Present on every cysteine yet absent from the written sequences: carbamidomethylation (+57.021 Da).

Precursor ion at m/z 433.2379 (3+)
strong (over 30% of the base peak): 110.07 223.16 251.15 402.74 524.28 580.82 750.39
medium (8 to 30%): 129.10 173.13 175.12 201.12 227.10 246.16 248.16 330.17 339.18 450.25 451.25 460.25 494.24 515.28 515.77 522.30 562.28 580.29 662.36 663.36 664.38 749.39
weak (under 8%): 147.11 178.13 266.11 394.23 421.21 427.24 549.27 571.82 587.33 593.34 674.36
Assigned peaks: y10(2+) = 580.82 | H immonium = 110.07 | y9(2+) = 524.28 | y7(2+) = 402.74 | b2 = 251.15 | a2 = 223.16 | y8-18(2+) = 451.25 | b4 = 494.24 | y1 = 175.12 | internal LS-28 = 173.13 | y9-17(2+) = 515.77 | y9-18(2+) = 515.28 | internal LS = 201.12 | y8(2+) = 460.25 | y6-17 = 674.36 | y7-17(2+) = 394.23 | precursor-18(3+) = 427.24 | y10-18(2+) = 571.82 | y5-17 = 587.33
Sequence: HLQDLSSRVSR, confident, 99%
PTMs: none; Calculated mass: 1296.6898 Da; Precursor error: +1.6 ppm; Cleavages seen: 5 of 10; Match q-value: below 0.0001; Source protein: Alpha-2-macroglobulin receptor-associated protein (Lrpap1, P55302); Residues: 344-354; Protein's organism: Mus musculus; Observed mass: 1296.692 Da

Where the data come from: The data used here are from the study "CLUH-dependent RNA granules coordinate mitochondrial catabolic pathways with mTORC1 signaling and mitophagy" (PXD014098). Sample species: Mus musculus. Sample conditions: material: primary hepatocytes; genotype: liver-specific Cluh knockout. Protein digestion was performed with trypsin. Data were collected with HCD fragmentation on Q Exactive.